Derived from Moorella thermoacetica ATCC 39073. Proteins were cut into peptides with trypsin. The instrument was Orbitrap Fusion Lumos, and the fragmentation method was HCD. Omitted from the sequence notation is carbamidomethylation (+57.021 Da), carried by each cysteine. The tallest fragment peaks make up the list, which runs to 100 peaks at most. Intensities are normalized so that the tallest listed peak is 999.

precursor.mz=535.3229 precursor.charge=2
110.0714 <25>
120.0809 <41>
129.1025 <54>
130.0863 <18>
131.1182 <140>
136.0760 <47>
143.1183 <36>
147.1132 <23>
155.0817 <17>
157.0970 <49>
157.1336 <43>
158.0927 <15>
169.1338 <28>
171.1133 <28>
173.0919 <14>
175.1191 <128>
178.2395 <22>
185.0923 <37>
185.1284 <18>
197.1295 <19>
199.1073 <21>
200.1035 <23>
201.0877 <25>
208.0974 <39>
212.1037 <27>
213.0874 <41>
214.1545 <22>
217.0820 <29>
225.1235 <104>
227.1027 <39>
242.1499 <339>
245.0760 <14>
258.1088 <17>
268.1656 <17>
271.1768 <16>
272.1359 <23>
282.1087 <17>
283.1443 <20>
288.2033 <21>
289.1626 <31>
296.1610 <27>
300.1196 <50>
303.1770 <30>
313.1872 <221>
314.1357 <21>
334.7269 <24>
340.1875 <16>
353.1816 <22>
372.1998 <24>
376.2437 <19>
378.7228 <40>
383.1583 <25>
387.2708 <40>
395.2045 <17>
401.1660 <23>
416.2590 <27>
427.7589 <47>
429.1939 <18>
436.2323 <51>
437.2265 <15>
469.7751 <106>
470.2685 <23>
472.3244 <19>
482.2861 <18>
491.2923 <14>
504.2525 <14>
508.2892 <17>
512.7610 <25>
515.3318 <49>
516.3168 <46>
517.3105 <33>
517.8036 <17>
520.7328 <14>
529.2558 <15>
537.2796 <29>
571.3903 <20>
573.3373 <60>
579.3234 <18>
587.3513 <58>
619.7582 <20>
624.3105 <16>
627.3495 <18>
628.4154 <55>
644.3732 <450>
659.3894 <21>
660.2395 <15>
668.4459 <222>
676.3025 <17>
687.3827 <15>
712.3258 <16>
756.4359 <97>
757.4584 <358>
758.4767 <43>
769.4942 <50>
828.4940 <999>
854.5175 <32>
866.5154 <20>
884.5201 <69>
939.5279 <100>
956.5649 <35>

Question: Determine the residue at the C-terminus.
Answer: R, arginine.

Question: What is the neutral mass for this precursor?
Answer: Neutral mass = 2 × (m/z − 1.00728) = 1068.631 Da.

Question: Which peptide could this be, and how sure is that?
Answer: LQALGAEVIR
Certainty: firm

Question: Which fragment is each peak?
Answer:
175.1191  y1+
288.2033  y2+
387.2708  y3+
516.3168  y4+
587.3513  y5+
644.3732  y6+
757.4584  y7+
828.4940  y8+
242.1499  b2+
313.1872  b3+
158.0927  y1-NH3+
271.1768  y2-NH3+
627.3495  y6-NH3+
939.5279  y9-NH3+
469.7751  y9-H2O++
470.2685  y9-NH3++
225.1235  b2-NH3+
296.1610  b3-NH3+
214.1545  a2+
143.1183  int LG-CO
157.1336  int AL-CO
171.1133  int LG
173.0919  int AE-CO
185.1284  int AL
200.1035  int QA
201.0877  int AE
258.1088  int GAE
Looks chimeric with: SPDTPVALIR/2 at m/z 534.81, with b2+ 185.0923, b3+ 300.1196, b4+ 401.1660, y4+ 472.3244, y5+ 571.3903, y6+ 668.4459, y7+ 769.4942, y8+ 884.5201